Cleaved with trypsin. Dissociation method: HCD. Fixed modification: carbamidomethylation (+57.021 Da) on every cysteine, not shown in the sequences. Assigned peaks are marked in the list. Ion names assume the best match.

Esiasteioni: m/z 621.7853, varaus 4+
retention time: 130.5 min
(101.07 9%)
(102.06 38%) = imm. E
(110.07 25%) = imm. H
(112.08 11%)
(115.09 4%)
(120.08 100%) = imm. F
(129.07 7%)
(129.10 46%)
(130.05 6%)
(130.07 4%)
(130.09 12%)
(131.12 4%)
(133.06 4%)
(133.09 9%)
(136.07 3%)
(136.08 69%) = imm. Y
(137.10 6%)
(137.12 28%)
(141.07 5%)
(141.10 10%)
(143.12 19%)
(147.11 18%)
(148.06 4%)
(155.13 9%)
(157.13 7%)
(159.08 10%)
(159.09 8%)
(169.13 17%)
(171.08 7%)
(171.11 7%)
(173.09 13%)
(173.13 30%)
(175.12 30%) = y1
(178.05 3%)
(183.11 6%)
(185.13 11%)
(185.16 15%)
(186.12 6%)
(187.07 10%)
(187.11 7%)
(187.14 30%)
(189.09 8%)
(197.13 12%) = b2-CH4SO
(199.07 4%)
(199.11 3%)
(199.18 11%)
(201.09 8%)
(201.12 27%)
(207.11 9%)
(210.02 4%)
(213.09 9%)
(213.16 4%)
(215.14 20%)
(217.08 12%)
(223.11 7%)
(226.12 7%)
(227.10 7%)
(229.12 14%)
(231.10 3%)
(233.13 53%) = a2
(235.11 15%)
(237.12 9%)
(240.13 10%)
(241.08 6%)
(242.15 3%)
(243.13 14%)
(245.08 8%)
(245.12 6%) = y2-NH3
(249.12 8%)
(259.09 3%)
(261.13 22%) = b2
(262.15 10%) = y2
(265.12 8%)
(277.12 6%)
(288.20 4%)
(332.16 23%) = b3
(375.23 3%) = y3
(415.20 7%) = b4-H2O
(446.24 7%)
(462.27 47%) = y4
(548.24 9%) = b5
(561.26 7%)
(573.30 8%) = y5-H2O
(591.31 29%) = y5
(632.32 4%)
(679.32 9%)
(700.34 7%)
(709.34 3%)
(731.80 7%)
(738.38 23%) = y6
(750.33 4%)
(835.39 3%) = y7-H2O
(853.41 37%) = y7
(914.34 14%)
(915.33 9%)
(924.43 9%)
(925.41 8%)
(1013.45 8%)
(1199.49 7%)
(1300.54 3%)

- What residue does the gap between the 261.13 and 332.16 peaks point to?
  The gap amounts to 71.03; the matching residue is alanine (A) at residue mass 71.04.

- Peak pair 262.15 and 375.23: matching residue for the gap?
  They sit 113.08 apart, and that matches leucine or isoleucine (L/I) (residue mass 113.08).

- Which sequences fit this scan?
  M[Oxidation]IATDPDDTHAYNVADFESLSR
Est. probability: 0.99

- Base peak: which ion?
  Peak at m/z 120.08, assigned imm. F: the immonium ion of phenylalanine.

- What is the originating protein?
  Collagen alpha-1(XII) chain (COL12A1, Q99715), residues 1345 to 1366.